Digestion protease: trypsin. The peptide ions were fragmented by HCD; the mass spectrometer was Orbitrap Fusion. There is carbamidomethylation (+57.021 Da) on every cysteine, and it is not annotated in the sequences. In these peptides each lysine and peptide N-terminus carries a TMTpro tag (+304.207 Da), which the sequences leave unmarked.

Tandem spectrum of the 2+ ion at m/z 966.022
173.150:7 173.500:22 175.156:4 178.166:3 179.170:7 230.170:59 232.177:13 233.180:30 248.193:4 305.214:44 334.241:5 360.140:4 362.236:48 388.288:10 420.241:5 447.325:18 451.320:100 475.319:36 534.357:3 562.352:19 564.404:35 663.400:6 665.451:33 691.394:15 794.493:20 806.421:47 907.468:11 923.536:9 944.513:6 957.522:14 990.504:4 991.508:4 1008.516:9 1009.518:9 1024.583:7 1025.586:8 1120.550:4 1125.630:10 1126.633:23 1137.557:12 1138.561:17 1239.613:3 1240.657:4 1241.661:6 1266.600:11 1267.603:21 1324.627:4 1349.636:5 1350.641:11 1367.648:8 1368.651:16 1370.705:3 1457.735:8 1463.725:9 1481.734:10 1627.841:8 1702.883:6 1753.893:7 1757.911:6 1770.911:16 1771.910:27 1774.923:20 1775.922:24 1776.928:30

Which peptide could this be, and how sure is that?
GLSEDTTEETLK
Probability: 0.99

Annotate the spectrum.
whole tag = 305.214, a1 = 334.241, int TEE = 360.140, b1 = 362.236, a2 = 447.325, y1 = 451.320, b2 = 475.319, a3 = 534.357, b3 = 562.352, y2 = 564.404, a4 = 663.400, y3 = 665.451, b4 = 691.394, y4 = 794.493, b5 = 806.421, b6 = 907.468, y5 = 923.536, b7-18 = 990.504, b7-18 isotope = 991.508, b7 = 1008.516, b7 isotope = 1009.518, y6 = 1024.583, y6 isotope = 1025.586, y7 = 1125.630, b8 = 1137.557, b8 isotope = 1138.561, y8 = 1240.657, y8 isotope = 1241.661, b9 = 1266.600, b10-18 = 1349.636, b10 = 1367.648